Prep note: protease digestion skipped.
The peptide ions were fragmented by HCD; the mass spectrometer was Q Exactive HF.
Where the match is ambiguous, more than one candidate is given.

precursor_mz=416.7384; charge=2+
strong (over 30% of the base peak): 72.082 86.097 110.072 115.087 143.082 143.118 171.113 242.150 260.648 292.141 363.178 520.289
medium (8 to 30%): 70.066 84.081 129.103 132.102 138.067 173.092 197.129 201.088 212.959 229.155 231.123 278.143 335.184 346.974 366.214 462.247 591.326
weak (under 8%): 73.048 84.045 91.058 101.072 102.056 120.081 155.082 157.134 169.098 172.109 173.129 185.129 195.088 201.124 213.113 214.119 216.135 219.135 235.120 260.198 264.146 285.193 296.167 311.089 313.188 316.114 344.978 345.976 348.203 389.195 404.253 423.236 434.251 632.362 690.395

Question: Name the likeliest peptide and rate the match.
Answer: AAVAPGHPL
Assignment confidence: 0.99

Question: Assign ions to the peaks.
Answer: [(72.08, "Imm-V"), (520.29, "y_5"), (292.14, "PGH internal"), (242.15, "b_3"), (260.65, "y_5^2"), (143.08, "b_2"), (86.10, "Imm-L/I"), (110.07, "Imm-H"), (115.09, "a_2"), (363.18, "APGH internal"), (143.12, "AV-28 internal"), (171.11, "AV internal"), (591.33, "y_6"), (229.16, "y_2"), (132.10, "y_1"), (70.07, "Imm-P"), (366.21, "y_3"), (348.20, "y_3-18"), (169.10, "AP internal"), (313.19, "b_4"), (235.12, "HP internal"), (296.17, "y_6^2"), (423.24, "y_4"), (155.08, "PG internal"), (389.20, "PGHP internal"), (195.09, "GH internal"), (285.19, "a_4"), (690.40, "y_7")]

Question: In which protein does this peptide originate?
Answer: Choline/ethanolamine transporter FLVCR1 (FLVCR1, Q9Y5Y0), residues 10 to 18.